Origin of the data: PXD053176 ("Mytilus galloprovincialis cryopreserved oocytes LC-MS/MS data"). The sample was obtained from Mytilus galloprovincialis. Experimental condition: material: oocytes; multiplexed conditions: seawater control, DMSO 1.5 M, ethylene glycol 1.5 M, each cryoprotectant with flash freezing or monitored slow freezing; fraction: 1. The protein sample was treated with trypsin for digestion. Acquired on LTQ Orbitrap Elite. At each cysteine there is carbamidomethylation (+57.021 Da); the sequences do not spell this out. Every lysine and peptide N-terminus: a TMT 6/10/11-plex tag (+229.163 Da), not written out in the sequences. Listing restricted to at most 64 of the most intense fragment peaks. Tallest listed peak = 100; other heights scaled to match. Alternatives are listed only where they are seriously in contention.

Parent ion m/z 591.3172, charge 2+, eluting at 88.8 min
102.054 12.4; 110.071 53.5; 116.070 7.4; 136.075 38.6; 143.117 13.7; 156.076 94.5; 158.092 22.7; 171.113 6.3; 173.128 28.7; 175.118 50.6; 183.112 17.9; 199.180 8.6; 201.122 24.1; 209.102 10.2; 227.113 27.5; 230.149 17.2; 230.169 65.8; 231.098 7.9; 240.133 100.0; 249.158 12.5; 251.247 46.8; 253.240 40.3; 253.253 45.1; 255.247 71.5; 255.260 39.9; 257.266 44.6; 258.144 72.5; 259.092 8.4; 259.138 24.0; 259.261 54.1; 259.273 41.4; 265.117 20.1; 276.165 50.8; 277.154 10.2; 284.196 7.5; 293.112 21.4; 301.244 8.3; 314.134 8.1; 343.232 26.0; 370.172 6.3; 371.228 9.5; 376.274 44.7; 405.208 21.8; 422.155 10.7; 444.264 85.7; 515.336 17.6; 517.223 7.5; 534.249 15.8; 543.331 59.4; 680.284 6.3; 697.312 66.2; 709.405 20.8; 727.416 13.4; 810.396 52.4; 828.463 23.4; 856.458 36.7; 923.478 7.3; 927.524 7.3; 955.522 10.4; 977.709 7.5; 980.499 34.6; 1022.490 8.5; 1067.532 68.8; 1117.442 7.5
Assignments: y1 = 156.076 | b2 = 444.264 | cleaved tag = 230.169 | b3 = 543.331 | imm H = 110.071 | b6 = 856.458 | y2 = 227.113 | a6 = 828.463 | b5-18 = 709.405 | a3 = 515.336 | b5 = 727.416 | imm E = 102.054 | b7 = 955.522 | y2-18 = 209.102 | a1 = 301.244 | internal PSE = 314.134
Interpretation: VDVPSEVAH
Probability correct: 0.99
Elemental formula: C49[13C]4H85N12[15N]O17
Calculated monoisotopic mass: 1180.6291 Da
Error: -7.8 ppm
Intensity explained: 29%
Bonds covered: 6 of 8
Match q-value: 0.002
Protein match: Vitellogenin (MGAL_10B083961, A0A8B6F3S5)
Location: 1920-1928
Protein's organism: Mytilus galloprovincialis
Observed mass: 1180.620 Da
Order not fixed by the main ion series: V1-D2, P4-S5